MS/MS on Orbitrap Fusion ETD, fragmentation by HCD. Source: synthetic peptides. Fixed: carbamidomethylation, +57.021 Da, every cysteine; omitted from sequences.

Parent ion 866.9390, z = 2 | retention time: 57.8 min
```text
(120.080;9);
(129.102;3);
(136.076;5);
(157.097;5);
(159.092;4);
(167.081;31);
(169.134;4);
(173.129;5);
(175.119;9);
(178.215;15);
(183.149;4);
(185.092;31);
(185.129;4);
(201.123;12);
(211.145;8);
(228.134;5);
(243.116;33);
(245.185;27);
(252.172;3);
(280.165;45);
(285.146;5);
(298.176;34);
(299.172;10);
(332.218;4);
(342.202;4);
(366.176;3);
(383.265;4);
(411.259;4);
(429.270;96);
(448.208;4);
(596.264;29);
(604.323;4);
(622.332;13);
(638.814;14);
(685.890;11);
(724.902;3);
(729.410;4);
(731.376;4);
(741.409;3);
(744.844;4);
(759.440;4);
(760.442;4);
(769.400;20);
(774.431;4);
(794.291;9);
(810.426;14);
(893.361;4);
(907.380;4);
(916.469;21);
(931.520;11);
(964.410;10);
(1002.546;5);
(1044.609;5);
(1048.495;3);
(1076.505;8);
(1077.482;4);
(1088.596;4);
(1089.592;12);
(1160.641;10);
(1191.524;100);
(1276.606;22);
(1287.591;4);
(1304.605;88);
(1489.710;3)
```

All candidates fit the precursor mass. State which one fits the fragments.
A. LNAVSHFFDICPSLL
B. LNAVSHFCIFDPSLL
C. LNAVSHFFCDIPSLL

Option C, LNAVSHFFCDIPSLL. Matched b and y ion counts: 11 for A, 10 for B and 13 for C.

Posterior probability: 99%
Fragment matches: imm(F) at 120.080; internal-PS-28 at 157.097; internal-PS-18 at 167.081; internal-SL-28 at 173.129; internal-IP-28 at 183.149; internal-PS at 185.092; internal-SL at 201.123; internal-IP at 211.145; b2 at 228.134; y2 at 245.185; internal-IPS-18 at 280.165; internal-IPS at 298.176; b3 at 299.172; y3 at 332.218; y4-18 at 411.259; y4 at 429.270; b10^2+ at 596.264; b6-18 at 604.323; b6 at 622.332; a7 at 741.409; b13^2+ at 744.844; b7 at 769.400; b8 at 916.469; a9 at 1048.495; b9 at 1076.505; b10 at 1191.524; a11 at 1276.606; b11-17 at 1287.591; b11 at 1304.605